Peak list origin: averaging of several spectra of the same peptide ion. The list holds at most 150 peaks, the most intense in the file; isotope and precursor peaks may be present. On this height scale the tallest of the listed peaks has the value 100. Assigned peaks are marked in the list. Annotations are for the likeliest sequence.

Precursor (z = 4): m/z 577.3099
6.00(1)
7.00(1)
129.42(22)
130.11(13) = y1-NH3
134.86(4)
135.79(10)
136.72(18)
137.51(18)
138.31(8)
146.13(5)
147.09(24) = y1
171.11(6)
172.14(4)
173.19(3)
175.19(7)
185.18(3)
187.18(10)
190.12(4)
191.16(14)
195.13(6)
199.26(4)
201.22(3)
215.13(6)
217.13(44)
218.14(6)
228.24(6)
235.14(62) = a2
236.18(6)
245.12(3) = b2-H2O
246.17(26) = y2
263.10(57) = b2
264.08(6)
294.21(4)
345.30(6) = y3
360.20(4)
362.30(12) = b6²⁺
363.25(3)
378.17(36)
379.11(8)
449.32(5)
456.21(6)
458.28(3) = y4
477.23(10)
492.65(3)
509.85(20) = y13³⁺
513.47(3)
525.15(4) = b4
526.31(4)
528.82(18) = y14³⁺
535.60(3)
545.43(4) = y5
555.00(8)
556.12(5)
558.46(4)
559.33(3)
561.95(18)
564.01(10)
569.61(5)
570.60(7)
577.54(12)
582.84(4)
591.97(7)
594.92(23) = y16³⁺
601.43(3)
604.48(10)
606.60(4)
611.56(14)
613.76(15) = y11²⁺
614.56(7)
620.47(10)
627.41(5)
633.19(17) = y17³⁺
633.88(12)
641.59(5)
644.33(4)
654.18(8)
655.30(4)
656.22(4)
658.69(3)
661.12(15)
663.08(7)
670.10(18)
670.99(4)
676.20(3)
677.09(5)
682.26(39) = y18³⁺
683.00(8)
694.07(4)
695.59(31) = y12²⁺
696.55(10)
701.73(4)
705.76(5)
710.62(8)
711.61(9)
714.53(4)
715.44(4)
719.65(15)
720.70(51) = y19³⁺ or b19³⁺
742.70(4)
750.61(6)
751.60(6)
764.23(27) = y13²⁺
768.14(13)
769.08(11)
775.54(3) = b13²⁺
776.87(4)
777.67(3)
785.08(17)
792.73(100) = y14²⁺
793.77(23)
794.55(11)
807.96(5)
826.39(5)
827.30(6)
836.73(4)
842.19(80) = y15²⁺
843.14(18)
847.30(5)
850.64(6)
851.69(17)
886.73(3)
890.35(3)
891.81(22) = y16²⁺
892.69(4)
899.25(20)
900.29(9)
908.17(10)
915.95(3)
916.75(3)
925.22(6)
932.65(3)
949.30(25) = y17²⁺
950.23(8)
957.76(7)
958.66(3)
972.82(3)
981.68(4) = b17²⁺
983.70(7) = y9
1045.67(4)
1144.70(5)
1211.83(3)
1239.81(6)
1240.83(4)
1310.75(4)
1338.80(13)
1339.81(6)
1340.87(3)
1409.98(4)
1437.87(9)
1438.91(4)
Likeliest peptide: FDFDVVGHYSRPEVLSLVVK - 99%
Theoretical neutral mass: 2305.2107 Da | Backbone bonds with an ion: 15 of 19 | Order not shown by the fragments: F1-D2, S10-R11, P12-E13, V14-L15

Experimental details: Organism of origin: Zea mays. For these spectra the fragmentation method was HCD. MS2 resolution: low (0.5 m/z tolerance).